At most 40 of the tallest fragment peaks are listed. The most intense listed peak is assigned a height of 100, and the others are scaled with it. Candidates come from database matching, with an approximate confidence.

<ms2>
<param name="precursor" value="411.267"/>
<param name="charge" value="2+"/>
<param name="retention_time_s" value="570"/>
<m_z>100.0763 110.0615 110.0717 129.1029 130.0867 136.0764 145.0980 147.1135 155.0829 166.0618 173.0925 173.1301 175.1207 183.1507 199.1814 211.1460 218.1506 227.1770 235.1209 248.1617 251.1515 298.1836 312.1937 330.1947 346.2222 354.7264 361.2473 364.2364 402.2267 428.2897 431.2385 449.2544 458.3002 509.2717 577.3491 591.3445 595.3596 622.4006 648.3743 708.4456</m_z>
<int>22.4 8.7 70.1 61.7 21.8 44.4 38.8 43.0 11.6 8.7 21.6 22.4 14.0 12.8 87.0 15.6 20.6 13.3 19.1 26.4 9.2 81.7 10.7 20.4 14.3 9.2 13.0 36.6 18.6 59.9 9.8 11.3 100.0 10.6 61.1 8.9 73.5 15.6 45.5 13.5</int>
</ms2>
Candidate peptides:
1. LIHPLTK: very high, 99%
Modifications: none
Molecular formula: C39H68N10O9
Calculated mass: 820.5171 Da
Explained intensity: 67%
Cleavages seen: 6 of 6
Source protein: Dimethyl sulfoxide reductase DmsA (DEACI_1722, A0A8S0WHC7)
Location: 319-325
Taxon: Acididesulfobacillus acetoxydans
Measured neutral mass: 820.519 Da
Residues the ladder does not order: none
Marked peaks:
ion	m/z
imm. H	110.0717
y1-18	129.1029
y1-17	130.0867
y1	147.1135
internal PL-28	183.1507
a2	199.1814
internal PL	211.1460
b2	227.1770
internal HP	235.1209
y2	248.1617
internal IH	251.1515
y5^2	298.1836
internal PLT	312.1937
b3-18	346.2222
y6^2	354.7264
y3	361.2473
b3	364.2364
internal HPLT	449.2544
y4	458.3002
y5-18	577.3491
y5	595.3596
y6	708.4456

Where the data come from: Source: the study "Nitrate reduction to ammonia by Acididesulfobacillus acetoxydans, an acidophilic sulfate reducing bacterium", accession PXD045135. The sample originates from Acididesulfobacillus acetoxydans. Conditions of this sample: strain: DSM 29876; material: cells; medium: anoxic basal medium with glycerol and yeast extract; time: mid-exponential phase; treatment: nitrate as electron acceptor (20 mM nitrate). Cleavage enzyme: trypsin. The spectra come from Orbitrap Exploris 480, and fragmentation was by HCD.